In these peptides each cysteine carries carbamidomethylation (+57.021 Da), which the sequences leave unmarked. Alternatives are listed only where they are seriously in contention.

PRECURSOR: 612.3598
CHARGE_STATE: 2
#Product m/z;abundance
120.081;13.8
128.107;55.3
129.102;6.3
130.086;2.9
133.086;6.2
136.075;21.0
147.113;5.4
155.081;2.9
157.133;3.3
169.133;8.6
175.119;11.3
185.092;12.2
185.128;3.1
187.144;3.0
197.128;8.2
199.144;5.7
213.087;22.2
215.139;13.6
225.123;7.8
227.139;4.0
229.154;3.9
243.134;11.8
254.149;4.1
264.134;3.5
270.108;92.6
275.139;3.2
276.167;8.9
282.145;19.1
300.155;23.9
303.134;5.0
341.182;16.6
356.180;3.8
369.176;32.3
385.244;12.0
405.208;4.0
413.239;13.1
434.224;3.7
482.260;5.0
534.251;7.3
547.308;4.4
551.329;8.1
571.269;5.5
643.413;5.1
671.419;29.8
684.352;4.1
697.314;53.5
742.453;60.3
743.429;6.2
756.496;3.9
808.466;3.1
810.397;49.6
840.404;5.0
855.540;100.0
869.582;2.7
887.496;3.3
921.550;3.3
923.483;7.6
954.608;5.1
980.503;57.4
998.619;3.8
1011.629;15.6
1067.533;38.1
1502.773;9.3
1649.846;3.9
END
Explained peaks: y1 175.119; y6 671.419; y7 742.453; y8 855.540; y9 954.608; y10 1011.629; b2 213.087; b3 270.108; b4 369.176; b5 482.260; a2 185.092; a4 341.182
Leading candidate: (+26.02)-DAGVIAGLNVLR
Probability correct: 80%

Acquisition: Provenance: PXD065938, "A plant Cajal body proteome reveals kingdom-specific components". Species of origin: Nicotiana benthamiana. The sample: material: leaf nuclear fractions and isolated Cajal bodies; extract: fluorescence-activated sorted nuclei and particles, crosslink reversed; method: label-free, Orbitrap Exploris 480, top20 HCD; pooled peak list. The digesting enzyme was trypsin. Note that fragments of known charge are reported as if singly charged.